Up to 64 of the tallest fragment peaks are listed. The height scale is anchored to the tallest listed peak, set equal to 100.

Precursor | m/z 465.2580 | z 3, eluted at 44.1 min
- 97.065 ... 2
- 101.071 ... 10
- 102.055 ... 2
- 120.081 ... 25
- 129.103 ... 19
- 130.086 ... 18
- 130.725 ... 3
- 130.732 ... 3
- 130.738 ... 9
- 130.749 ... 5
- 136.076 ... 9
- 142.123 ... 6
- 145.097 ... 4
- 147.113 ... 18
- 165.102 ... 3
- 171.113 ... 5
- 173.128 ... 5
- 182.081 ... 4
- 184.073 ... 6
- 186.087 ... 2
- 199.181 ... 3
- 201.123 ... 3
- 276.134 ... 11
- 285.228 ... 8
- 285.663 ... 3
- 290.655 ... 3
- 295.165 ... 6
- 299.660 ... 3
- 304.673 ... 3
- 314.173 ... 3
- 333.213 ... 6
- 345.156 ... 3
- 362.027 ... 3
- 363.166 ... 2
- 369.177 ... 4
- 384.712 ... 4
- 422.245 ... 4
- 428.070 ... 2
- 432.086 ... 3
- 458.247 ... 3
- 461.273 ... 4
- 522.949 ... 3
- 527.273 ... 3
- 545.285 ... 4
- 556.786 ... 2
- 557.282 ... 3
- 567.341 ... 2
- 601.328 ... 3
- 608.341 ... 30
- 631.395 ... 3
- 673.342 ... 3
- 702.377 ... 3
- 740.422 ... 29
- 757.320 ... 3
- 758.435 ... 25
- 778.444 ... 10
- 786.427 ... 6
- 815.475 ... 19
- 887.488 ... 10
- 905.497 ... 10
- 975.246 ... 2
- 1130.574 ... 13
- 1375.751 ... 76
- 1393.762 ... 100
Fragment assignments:
y1 +K	147.11
y3 +SV	333.21
y4 +Q	461.27
y5 +F	608.34
y5++	304.67
y7 +GI	778.44
y10++ +RKA	567.34
y11+++ +M	422.25
b4	545.29
b6 +AG	673.34
b7 +I	786.43
y1-H2O	129.10
y1-NH3	130.09
b4-H2O	527.27
b5-H2O++	299.66
b7-H2O++	384.71
b8-H2O++	458.25
b10-H2O	1130.57
a1	102.06
a7	758.44
prec	1393.76
int. FQS-H2O	345.16
int. FQS	363.17
Imm-Q	101.07
Imm-F	120.08
What it could be:
1. EMRKAGIFQSVK (secure)
Share of listed intensity explained: 53%
Bond coverage: 9 of 11

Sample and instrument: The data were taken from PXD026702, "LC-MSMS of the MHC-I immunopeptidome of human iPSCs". Biological source: Homo sapiens. Recorded for this sample: strain: Fibro-iPSC; material: cells; treatment: untreated; extract: MHC class I immunoprecipitation (W6/32). No protease step here; the peptides were measured undigested. Instrument of acquisition: Q Exactive HF.